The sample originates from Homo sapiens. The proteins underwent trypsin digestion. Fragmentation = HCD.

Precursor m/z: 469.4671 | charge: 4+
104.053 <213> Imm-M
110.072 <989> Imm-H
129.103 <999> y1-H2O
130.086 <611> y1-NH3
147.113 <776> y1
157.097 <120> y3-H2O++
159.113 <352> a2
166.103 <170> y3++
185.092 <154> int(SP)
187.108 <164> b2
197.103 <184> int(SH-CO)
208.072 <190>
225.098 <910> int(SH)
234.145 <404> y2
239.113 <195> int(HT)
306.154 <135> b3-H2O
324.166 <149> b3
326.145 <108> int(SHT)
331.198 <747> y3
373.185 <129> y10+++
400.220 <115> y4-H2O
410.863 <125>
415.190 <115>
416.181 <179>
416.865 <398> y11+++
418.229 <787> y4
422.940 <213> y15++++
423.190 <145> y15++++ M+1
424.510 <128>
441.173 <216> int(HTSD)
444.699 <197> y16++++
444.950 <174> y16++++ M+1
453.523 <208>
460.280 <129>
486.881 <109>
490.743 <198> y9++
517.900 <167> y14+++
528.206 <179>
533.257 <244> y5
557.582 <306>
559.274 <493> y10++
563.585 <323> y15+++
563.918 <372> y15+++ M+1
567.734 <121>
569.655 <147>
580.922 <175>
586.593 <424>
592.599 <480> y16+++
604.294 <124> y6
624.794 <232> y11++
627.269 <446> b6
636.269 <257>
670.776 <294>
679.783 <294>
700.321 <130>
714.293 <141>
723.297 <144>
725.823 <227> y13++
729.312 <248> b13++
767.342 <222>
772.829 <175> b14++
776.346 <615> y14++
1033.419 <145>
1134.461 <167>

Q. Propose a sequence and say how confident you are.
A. VSHTSDMHRGYADSPSK
Match confidence: firm
Other contenders: none